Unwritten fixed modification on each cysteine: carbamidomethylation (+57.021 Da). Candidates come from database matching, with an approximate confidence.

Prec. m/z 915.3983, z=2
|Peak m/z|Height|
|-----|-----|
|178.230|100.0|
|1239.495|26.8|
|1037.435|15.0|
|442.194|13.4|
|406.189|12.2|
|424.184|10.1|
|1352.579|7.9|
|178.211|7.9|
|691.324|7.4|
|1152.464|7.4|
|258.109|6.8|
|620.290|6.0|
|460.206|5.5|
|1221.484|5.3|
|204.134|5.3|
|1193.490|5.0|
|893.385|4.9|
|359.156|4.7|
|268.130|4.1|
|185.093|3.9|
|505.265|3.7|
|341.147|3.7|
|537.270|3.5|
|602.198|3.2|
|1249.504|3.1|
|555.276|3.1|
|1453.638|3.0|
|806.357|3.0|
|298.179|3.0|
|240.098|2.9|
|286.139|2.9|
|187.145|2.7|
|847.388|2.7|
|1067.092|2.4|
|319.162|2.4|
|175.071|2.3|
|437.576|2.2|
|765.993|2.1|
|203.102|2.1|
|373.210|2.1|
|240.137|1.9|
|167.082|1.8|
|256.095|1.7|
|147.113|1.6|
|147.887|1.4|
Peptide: SSTTTISDGSSDAS(+27.99)VSDGK
Estimated confidence: fairly high, 90%
Modified residues: formylation on S14
Molecular formula: C70H116N20O37
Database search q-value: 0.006
Precursor neutral mass: 1828.782 Da
Residues the ladder does not order: G9-S10
Fragment ions: 1239.495 is y13, 1037.435 is y11, 406.189 is y4, 1352.579 is y14, 691.324 is y7, 1152.464 is y12, 258.109 is b3-H2O, 620.290 is y6, 460.206 is b5-H2O, 1221.484 is y13-H2O, 204.134 is y2, 893.385 is y9, 359.156 is b4-H2O, 268.130 is int. AS(+27.99)V-H2O, 185.093 is int. TT-H2O, 505.265 is y5, 1453.638 is y15, 806.357 is y8, 286.139 is int. AS(+27.99)V, 319.162 is y3, 175.071 is b2, 203.102 is int. TT, 147.113 is y1

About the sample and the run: The specimen is from Arabidopsis thaliana. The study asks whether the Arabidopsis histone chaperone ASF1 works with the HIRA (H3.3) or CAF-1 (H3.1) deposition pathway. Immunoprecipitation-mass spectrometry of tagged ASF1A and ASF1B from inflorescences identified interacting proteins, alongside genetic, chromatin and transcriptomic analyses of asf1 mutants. Sample conditions: strain: Col-0; method: IP-MS, 140 min gradient, Orbitrap. For digestion, trypsin was used. Fragmentation = HCD.